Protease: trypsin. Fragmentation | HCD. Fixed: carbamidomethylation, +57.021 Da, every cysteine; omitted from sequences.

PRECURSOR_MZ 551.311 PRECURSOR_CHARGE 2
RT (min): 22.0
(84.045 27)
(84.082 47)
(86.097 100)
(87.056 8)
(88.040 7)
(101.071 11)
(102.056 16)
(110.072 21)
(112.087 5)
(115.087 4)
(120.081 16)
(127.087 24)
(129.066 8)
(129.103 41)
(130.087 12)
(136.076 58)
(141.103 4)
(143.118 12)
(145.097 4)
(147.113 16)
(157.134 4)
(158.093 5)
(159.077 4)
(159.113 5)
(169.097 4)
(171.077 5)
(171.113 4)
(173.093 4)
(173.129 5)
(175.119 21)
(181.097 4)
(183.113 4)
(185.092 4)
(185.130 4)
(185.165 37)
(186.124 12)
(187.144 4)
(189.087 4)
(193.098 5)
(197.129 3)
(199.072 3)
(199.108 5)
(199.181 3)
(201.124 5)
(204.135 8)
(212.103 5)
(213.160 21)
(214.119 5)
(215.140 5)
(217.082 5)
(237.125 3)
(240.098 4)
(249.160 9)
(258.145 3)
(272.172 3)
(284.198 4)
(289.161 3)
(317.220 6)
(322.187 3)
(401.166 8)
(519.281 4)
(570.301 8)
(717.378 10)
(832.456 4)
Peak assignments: 147.113 is y1 +K, 204.135 is y2 +G, 317.220 is y3 +L, 519.281 is y5 +SD, 717.378 is y7 +PT, 213.160 is b2 +VL, 284.198 is b3 +A, 129.103 is y1-18, 130.087 is y1-17, 186.124 is y2-18, 185.165 is a2, 401.166 is int(PTSD), 84.082 is imm. K-17, 86.097 is imm. L/I, 88.040 is imm. D
Likeliest peptide: VLATPTSDLGK [very strong, 99%]
Mods: none
Formula: C48H84N12O17
Intensity explained: 46%
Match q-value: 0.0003
Observed mass: 1100.607 Da